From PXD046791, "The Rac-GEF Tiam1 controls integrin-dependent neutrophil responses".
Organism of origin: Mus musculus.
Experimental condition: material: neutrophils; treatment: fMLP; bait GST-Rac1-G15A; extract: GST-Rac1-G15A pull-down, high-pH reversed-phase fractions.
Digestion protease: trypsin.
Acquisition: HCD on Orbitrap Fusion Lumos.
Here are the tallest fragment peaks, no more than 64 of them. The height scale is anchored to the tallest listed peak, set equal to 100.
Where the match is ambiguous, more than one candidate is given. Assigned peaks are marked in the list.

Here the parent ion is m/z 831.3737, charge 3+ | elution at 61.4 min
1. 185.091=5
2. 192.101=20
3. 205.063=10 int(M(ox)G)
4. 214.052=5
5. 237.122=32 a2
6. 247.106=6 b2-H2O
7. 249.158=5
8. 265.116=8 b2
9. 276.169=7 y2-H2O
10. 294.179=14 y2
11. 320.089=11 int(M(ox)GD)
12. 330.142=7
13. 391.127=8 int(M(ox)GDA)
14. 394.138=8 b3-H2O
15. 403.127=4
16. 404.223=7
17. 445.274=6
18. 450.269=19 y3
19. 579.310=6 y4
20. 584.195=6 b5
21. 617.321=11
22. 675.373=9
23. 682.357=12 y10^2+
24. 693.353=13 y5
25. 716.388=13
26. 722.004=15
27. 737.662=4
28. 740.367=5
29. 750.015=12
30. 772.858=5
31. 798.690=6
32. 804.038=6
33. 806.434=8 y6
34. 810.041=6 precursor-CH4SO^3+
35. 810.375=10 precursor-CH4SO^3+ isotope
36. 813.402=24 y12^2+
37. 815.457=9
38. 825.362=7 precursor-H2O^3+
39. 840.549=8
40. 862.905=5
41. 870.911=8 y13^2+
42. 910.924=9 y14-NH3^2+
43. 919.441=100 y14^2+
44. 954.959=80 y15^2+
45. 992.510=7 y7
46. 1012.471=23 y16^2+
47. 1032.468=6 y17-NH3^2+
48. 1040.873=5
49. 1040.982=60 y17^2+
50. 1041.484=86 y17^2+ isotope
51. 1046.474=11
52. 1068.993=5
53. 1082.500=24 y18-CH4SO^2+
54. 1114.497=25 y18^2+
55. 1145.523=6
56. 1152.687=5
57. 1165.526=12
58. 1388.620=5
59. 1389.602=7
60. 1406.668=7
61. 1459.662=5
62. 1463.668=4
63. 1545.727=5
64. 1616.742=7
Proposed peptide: YTM(ox)GDAPDFDRSQWLNEK(fo)FK
Chance of being right: 0.90
Runners-up: none close
PTMs: oxidation on M3 and formylation on K18
Elemental formula: C111H158N28O36S
Theoretical neutral mass: 2491.1114 Da
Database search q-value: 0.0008
Precursor neutral mass: 2491.099 Da